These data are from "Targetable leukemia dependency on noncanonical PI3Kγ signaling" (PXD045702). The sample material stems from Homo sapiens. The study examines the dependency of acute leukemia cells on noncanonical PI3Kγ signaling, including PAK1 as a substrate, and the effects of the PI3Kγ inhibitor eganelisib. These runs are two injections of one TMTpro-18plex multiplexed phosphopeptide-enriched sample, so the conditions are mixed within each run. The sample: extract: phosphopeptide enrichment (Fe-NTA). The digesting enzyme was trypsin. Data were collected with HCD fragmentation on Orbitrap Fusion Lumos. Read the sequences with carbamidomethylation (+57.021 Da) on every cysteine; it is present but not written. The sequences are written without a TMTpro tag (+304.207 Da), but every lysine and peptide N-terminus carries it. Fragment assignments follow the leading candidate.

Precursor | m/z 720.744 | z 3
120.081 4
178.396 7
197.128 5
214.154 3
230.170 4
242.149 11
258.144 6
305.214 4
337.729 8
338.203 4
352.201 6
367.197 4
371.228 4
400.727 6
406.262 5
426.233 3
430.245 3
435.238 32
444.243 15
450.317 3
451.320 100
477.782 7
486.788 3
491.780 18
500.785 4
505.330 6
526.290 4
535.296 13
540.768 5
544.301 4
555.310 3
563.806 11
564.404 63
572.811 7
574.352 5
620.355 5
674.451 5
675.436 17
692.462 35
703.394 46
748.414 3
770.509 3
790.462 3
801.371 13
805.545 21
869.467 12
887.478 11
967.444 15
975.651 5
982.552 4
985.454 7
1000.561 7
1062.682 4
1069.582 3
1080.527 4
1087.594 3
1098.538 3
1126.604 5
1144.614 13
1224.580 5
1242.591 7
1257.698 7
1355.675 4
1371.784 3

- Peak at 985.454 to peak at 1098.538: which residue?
  Observed difference: 113.084. Matching residue: leucine or isoleucine (L/I). Residue mass: 113.084.

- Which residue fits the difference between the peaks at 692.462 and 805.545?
  A difference of 113.083 is observed; it matches leucine or isoleucine (L/I), residue mass 113.084.

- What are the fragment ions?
  - 451.320: y1 +K
- 564.404: y2 +I
- 692.462: y3 +Q
- 805.545: y4 +L
- 975.651: y6 +GL
- 1062.682: y7 +S
- 406.262: b1 +T
- 505.330: b2 +V
- 801.371: b4 +S(ph)E
- 985.454: b6 +PS
- 1098.538: b7 +L
- 1242.591: b9 +SG
- 1355.675: b10 +L
- 674.451: y3-H2O
- 675.436: y3-NH3
- 869.467: y13-NH3++
- 574.352: b3-H3PO4
- 703.394: b4-H3PO4
- 887.478: b6-H3PO4
- 967.444: b6-H2O
- 1000.561: b7-H3PO4
- 1080.527: b7-H2O
- 1087.594: b8-H3PO4
- 1144.614: b9-H3PO4
- 1224.580: b9-H2O
- 1257.698: b10-H3PO4
- 214.154: LQ-CO internal
- 242.149: LQ internal
- 258.144: LSG internal
- 371.228: LSGL internal
- 555.310: PSLSGL internal
- 305.214: tag ion

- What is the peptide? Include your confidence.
  TVS(ph)EPSLSGLLQIK
Estimated confidence: high

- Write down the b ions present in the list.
  b1, b2, b4, b6, b7, b9 and b10.

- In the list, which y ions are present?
  y1, y2, y3, y4, y6 and y7.

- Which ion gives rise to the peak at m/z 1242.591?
  m/z 1242.591 = b9; the first 9 residues (TVSEPSLSG), charge 1+.

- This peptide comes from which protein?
  Methylcytosine dioxygenase TET2 (TET2, Q6N021), residues 97 to 110.